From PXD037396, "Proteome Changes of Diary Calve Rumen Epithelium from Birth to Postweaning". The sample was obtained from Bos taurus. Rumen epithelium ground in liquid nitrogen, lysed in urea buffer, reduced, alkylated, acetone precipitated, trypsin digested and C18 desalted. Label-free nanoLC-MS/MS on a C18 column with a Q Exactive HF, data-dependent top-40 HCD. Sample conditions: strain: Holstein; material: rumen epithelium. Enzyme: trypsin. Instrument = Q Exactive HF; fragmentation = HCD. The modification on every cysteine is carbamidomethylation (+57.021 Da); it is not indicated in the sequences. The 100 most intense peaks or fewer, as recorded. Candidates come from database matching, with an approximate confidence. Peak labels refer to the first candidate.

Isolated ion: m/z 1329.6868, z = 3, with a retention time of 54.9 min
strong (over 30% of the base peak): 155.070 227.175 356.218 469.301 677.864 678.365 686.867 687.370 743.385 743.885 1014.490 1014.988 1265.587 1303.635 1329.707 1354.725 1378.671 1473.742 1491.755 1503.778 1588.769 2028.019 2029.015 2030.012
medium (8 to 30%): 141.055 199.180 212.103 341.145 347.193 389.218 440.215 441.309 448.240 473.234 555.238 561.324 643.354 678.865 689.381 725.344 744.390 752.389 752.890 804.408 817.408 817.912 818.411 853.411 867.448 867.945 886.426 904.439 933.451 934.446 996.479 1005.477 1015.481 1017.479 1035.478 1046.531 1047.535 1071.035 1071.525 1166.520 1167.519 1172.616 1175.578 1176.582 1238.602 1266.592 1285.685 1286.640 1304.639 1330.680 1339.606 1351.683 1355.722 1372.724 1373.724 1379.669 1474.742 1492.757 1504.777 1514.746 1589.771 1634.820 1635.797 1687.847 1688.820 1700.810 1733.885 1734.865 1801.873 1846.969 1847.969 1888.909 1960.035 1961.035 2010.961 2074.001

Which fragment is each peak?
347.19: y3+, 448.24: y4+, 561.32: y5+, 689.38: y6+, 804.41: y7+, 933.45: y8+, 1046.53: y9+, 1175.58: y10+, 1303.64: y11+, 1473.74: y13+, 1588.77: y14+, 1687.85: y15+, 1014.49: y18++, 1071.04: y19++, 227.18: b2+, 356.22: b3+, 469.30: b4+, 1172.62: b10+, 643.35: b11++, 1372.72: b12+, 686.87: b12++, 1503.78: b13+, 752.39: b13++, 1634.82: b14+, 817.91: b14++, 1733.89: b15+, 867.45: b15++, 1846.97: b16+, 1960.04: b17+, 2010.96: y18-NH3+, 1005.48: y18-H2O++, 1354.73: b12-H2O+, 677.86: b12-H2O++, 743.39: b13-H2O++, 199.18: a2+, 441.31: a4+, 212.10: int PN, 341.15: int PNE, 389.22: int PYK, 440.22: int PNEV, 555.24: int PNEVD, 678.37: b12-H2O++ iso1, 678.87: b12-H2O++ iso2, 687.37: b12++ iso1, 743.89: b13-H2O++ iso1, 744.39: b13-H2O++ iso2, 752.89: b13++ iso1, 818.41: b14++ iso1, 867.95: b15++ iso1, 934.45: y8+ iso1, 1014.99: y18++ iso1, 1015.48: y18++ iso2, 1047.54: y9+ iso1, 1176.58: y10+ iso1, 1304.64: y11+ iso1, 1355.72: b12-H2O+ iso1, 1373.72: b12+ iso1, 1474.74: y13+ iso1, 1504.78: b13+ iso1, 1589.77: y14+ iso1, 1847.97: b16+ iso1, 1961.04: b17+ iso1

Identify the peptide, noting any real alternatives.
  ILEIPYKGEELSMMVLLPNEVDGLQELEDQLTAEK [confident, 99%]

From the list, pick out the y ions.
y3, y4, y5, y6, y7, y8, y9, y10, y11, y13, y14, y15, y18 and y19.